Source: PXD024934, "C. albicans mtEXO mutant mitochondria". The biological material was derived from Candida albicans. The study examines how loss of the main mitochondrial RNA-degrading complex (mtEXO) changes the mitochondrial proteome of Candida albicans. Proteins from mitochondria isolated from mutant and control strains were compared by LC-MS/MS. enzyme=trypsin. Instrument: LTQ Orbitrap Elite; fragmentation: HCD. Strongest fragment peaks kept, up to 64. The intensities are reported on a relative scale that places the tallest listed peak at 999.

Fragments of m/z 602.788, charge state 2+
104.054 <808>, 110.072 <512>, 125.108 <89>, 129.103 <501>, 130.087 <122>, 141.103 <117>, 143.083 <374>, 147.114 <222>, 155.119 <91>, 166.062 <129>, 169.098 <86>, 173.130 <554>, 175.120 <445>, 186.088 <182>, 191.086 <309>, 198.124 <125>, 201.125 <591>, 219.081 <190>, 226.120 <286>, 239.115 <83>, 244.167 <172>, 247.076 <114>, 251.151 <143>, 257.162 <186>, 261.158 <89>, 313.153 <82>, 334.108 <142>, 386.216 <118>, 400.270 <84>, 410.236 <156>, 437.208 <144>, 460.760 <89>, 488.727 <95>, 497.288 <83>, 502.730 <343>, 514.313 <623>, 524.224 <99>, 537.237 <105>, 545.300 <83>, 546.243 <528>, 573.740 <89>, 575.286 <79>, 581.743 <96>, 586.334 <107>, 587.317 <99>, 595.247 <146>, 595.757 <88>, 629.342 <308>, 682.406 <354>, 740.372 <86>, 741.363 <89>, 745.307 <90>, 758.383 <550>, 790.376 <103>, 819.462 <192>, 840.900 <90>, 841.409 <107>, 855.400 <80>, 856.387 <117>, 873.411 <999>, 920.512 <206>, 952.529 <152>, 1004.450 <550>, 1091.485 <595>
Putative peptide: LSMDEDNRPK [99%]
Mods: none
Molecular formula: C48H81N15O19S
Theoretical neutral mass: 1203.5554 Da
Protein: Oxysterol-binding protein related protein (OSH2, A0A1D8PE79)
Position in protein: 900-909
Measured neutral mass: 1203.561 Da
Fragment ions: imm M = 104.05; y1-H2O+ = 129.10; y1-NH3+ = 130.09; y1+ = 147.11; a2+ = 173.13; int(SM-CO) = 191.09; b2+ = 201.13; int(SM) = 219.08; y2+ = 244.17; int(MD) = 247.08; int(SMD) = 334.11; y3+ = 400.27; y7++ = 437.21; y4-NH3+ = 497.29; y8++ = 502.73; y4+ = 514.31; y9-H2O++ = 537.24; y9++ = 546.24; y5+ = 629.34; y6-H2O+ = 740.37; y6-NH3+ = 741.36; y6+ = 758.38; y7-H2O+ = 855.40; y7-NH3+ = 856.39; y7+ = 873.41; y8+ = 1004.45; y9+ = 1091.49